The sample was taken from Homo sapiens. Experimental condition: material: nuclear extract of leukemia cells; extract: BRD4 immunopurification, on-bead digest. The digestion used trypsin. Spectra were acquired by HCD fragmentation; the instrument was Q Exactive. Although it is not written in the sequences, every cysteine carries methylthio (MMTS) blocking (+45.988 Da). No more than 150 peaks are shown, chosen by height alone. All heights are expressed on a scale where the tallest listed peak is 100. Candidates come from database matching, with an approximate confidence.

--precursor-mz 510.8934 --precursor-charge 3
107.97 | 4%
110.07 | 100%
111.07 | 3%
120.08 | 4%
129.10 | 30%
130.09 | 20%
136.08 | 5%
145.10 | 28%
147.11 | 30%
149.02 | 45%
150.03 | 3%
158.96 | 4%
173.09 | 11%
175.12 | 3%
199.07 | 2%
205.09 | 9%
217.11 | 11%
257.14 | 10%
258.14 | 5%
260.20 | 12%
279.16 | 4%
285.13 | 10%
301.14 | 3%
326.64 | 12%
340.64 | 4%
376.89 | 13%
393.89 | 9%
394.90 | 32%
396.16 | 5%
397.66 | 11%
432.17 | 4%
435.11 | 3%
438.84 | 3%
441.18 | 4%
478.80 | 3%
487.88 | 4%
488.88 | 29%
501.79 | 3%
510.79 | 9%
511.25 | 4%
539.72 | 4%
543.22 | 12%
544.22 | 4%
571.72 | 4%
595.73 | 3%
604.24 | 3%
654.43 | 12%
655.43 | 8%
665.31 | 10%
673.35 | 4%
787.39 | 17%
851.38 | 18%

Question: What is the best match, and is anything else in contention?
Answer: HFEEHNSM[Oxidation]NELK (0.99)

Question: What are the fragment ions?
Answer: {"110.07": "imm H", "111.07": "imm H M+1", "120.08": "imm F", "129.10": "y1-H2O", "130.09": "y1-NH3", "147.11": "y1", "257.14": "a2", "260.20": "y2", "285.13": "b2", "340.64": "b5^2", "396.16": "b3-H2O", "397.66": "b6^2", "432.17": "b7-H2O^2", "441.18": "b7^2", "543.22": "b4", "544.22": "b4 M+1", "571.72": "b9^2", "673.35": "y6-CH4SO", "787.39": "y7-CH4SO", "851.38": "y7"}

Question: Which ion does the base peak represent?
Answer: At m/z 110.07: imm H, corresponding to the immonium ion of histidine.

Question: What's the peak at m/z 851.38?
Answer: It is y7 at m/z 851.38: the last 7 residues (NSMNELK), charge 1+.

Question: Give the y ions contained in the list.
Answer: y1, y2 and y7.